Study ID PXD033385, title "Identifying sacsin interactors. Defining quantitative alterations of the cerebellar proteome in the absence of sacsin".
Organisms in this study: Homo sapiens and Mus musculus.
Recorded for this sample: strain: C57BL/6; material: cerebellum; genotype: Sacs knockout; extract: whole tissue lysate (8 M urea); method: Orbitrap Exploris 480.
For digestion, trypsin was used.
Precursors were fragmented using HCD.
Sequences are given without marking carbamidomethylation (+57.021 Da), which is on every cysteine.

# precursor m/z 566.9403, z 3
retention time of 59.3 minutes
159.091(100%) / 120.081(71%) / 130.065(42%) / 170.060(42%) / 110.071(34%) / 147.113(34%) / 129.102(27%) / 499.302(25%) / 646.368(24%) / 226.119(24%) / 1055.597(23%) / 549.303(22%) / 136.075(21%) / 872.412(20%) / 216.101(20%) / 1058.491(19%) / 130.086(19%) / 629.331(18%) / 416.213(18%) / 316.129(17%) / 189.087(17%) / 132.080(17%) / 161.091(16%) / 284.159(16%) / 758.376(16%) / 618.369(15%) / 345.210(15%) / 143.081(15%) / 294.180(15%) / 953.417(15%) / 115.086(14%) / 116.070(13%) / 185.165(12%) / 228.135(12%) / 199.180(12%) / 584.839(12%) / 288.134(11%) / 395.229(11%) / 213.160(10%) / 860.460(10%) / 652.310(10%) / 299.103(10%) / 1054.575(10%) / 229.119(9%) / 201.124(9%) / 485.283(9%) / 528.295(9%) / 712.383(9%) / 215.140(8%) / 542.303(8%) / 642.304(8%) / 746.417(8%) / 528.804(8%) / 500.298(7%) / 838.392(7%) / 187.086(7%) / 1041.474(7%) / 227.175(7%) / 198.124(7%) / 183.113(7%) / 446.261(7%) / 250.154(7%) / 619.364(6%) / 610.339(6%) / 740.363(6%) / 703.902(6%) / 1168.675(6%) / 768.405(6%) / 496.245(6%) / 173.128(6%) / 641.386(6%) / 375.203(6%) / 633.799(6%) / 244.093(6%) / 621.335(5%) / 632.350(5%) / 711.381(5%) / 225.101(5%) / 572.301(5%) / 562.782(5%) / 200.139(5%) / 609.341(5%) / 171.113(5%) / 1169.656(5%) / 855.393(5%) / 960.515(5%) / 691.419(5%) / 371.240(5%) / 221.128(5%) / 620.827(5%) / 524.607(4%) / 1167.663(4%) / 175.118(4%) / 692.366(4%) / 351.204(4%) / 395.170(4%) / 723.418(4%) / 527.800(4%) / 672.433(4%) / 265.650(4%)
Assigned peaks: 147.113 is y1; 294.180 is y2; 395.229 is y3; 542.303 is y4; 629.331 is y5; 758.376 is y6; 872.412 is y7; 1058.491 is y8; 642.304 is y10++; 189.087 is b2; 416.213 is b4; 129.102 is y1-H2O; 130.086 is y1-NH3; 740.363 is y6-H2O; 855.393 is y7-NH3; 1041.474 is y8-NH3; 633.799 is y10-NH3++; 284.159 is b3-H2O; 496.245 is b5-NH3; 161.091 is a2; 120.081 is imm F; 159.091 is imm W
First choice: STLNPQWNESFTFK (almost certain, 99%)
Mods: none | Calculated monoisotopic mass: 1697.8049 Da | Precursor error: -3.4 ppm | Share of listed intensity explained: 37% | Neutral mass: 1697.799 Da | Order taken from the database: S1-T2, L3-N4, P5-Q6